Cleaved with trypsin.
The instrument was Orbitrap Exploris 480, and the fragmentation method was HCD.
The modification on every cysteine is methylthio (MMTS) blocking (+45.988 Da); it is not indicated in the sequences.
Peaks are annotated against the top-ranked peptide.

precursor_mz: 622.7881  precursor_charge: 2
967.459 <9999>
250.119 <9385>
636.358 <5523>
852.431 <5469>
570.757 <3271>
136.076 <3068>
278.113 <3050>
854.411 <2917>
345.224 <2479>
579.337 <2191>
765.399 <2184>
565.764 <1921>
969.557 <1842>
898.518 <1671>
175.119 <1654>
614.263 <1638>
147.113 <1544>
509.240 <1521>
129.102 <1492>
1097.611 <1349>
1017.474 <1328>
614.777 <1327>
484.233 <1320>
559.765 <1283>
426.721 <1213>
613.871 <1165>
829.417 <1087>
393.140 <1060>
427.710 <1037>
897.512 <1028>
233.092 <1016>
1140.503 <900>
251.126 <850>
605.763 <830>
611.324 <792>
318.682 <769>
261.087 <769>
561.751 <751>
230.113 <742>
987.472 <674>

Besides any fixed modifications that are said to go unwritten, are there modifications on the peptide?
None to report.

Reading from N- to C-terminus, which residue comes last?
The residue is arginine (R).

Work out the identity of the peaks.
y1 at 175.119 | y3 at 345.224 | y5 at 579.337 | y6 at 636.358 | y6++ at 318.682 | y7 at 765.399 | y8 at 852.431 | y8++ at 426.721 | y9 at 967.459 | y9++ at 484.233 | y10++ at 565.764 | b2 at 278.113 | b3 at 393.140 | b2-NH3 at 261.087 | a2 at 250.119 | Y immonium at 136.076

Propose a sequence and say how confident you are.
NYDSEGPHGLR
ID confidence: 99%

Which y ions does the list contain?
y1, y3, y5, y6, y7, y8, y9 and y10.

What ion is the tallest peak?
The ion y9 gives the peak at m/z 967.459; it corresponds to the last 9 residues (DSEGPHGLR), charge 1+.

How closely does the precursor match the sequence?
Calculated m/z 622.7864 implies an error of +2.8 ppm.

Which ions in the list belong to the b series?
b2 and b3.